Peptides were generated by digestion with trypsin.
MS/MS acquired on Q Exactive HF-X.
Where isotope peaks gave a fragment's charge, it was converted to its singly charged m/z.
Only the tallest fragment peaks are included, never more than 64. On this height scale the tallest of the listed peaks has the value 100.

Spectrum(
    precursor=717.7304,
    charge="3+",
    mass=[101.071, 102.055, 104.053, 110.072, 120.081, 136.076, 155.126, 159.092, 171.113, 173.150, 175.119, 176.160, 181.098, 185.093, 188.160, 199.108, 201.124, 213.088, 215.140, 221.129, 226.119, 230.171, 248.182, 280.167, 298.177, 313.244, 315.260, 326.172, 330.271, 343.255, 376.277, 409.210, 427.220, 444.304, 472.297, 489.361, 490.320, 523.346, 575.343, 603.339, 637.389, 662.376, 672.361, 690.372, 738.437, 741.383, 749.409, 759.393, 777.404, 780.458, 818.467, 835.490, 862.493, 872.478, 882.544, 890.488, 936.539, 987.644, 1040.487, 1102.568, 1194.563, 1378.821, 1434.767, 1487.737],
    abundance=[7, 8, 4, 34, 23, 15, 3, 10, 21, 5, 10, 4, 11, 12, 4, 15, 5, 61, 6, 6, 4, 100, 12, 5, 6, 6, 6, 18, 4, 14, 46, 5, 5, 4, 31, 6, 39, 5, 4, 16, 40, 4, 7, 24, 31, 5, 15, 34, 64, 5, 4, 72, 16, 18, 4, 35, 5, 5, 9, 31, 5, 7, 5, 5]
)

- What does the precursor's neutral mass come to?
  2150.169 Da, found by subtracting 1.00728 from the m/z and multiplying the difference by 3.

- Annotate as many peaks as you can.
  m/z 376.277: y1 +K(tmt)
m/z 490.320: y2 +N
m/z 637.389: y3 +F
m/z 738.437: y4 +T
m/z 835.490: y5 +P
m/z 936.539: y6 +T
m/z 343.255: b1 +(tmt)-L
m/z 472.297: b2 +E
m/z 603.339: b3 +M
m/z 690.372: b4 +S
m/z 777.404: b5 +S
m/z 890.488: b6 +L
m/z 1102.568: b8 +PD
m/z 818.467: y5-NH3
m/z 672.361: b4-H2O
m/z 759.393: b5-H2O
m/z 872.478: b6-H2O
m/z 315.260: a1
m/z 444.304: a2
m/z 575.343: a3
m/z 662.376: a4
m/z 749.409: a5
m/z 862.493: a6
m/z 171.113: internal TP-CO
m/z 181.098: internal TP-H2O
m/z 185.093: internal PD-CO
m/z 199.108: internal TP
m/z 201.124: internal SL
m/z 213.088: internal PD
m/z 215.140: internal LT
m/z 280.167: internal SLP-H2O
m/z 298.177: internal SLP
m/z 326.172: internal LPD
m/z 427.220: internal PDLT
m/z 102.055: imm. E
m/z 104.053: imm. M
m/z 120.081: imm. F
m/z 230.171: cleaved tag

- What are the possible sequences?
  (tmt)-LEMSSLPDLTPTFNK(tmt), near certain, 99%

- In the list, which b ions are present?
  b1, b2, b3, b4, b5, b6 and b8.

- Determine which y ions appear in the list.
  y1, y2, y3, y4, y5 and y6.